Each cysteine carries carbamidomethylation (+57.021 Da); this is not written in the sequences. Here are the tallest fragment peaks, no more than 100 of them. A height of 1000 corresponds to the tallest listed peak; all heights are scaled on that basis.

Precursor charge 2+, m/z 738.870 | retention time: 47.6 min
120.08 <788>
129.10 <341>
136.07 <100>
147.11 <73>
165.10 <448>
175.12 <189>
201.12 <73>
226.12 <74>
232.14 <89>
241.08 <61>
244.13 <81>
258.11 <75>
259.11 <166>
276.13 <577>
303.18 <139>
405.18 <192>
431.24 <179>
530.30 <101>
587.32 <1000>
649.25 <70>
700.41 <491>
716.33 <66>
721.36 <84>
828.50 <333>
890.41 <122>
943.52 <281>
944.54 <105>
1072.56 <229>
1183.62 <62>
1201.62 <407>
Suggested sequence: FQEEDKIGVQAGR
Conf.: 99%
Molecular formula: C63H101N19O22; Matched intensity: 80%
Peak labels:
y_1 +R	175.12
y_2 +G	232.14
y_3 +A	303.18
y_4 +Q	431.24
y_5 +V	530.30
y_6 +G	587.32
y_7 +I	700.41
y_8 +K	828.50
y_9 +D	943.52
y_10 +E	1072.56
y_11 +E	1201.62
b_2 +FQ	276.13
b_3 +E	405.18
b_5 +ED	649.25
b_7 +KI	890.41
y_11-H2O	1183.62
b_2-NH3	259.11
int. DK	244.13
int. QE	258.11
Imm-F	120.08

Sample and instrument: The sample under study is from Rattus norvegicus. Proteins were digested with trypsin. Data acquired on Q Exactive.